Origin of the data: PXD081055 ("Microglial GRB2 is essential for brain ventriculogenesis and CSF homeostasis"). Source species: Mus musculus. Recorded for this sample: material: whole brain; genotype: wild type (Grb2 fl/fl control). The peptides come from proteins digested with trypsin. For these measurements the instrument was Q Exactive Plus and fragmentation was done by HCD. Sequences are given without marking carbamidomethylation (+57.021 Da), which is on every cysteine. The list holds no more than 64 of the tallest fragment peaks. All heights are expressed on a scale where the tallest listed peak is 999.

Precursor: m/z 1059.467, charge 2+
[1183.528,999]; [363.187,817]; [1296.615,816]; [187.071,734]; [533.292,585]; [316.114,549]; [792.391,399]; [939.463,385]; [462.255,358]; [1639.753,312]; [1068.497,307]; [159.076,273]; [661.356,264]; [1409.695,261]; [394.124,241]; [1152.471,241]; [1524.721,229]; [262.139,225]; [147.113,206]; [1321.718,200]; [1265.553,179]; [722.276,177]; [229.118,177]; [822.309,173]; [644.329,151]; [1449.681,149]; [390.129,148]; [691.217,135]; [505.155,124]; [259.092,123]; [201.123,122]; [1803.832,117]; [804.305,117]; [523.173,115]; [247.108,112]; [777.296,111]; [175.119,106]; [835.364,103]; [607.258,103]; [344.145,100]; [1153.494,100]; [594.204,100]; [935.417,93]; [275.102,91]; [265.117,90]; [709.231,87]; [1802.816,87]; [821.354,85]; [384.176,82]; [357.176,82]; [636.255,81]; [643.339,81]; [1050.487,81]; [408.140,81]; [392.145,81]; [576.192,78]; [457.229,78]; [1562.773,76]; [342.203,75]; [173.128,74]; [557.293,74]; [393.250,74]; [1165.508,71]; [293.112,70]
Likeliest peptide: GEEYDDLLDEFMQAVTDK (99%)
Intensity explained: 81%; Backbone bonds with an ion: 16 of 17; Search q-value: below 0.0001; Measured neutral mass: 2116.919 Da
Ion assignments:
[1183.528,999] = y10; [363.187,817] = y3; [1296.615,816] = y11; [187.071,734] = b2; [533.292,585] = y5; [316.114,549] = b3; [792.391,399] = y7; [939.463,385] = y8; [462.255,358] = y4; [1639.753,312] = y14; [1068.497,307] = y9; [159.076,273] = a2; [661.356,264] = y6; [1409.695,261] = y12; [394.124,241] = internal YDD; [1152.471,241] = ?; [1524.721,229] = y13; [262.139,225] = y2; [147.113,206] = y1; [1321.718,200] = ?; [1265.553,179] = ?; [722.276,177] = ?; [229.118,177] = internal DL; [822.309,173] = b7; [644.329,151] = y6-NH3; [1449.681,149] = ?; [390.129,148] = internal EYD-H2O; [691.217,135] = b6-H2O; [505.155,124] = ?; [259.092,123] = internal EE; [201.123,122] = internal VT; [1803.832,117] = y15 13C; [804.305,117] = b7-H2O; [523.173,115] = ?; [247.108,112] = ?; [777.296,111] = ?; [175.119,106] = ?; [835.364,103] = ?; [607.258,103] = ?; [344.145,100] = internal DDL; [1153.494,100] = ?; [594.204,100] = b5; [935.417,93] = ?; [275.102,91] = internal EY-H2O; [265.117,90] = internal EY-CO; [709.231,87] = b6; [1802.816,87] = y15; [821.354,85] = ?; [384.176,82] = ?; [357.176,82] = ?; [636.255,81] = ?; [643.339,81] = y6-H2O; [1050.487,81] = y9-H2O; [408.140,81] = internal EYD; [392.145,81] = internal DEF; [576.192,78] = b5-H2O; [457.229,78] = internal DDLL; [1562.773,76] = ?; [342.203,75] = internal DLL; [173.128,74] = internal VT-CO; [557.293,74] = ?; [393.250,74] = ?; [1165.508,71] = y10-H2O; [293.112,70] = internal EY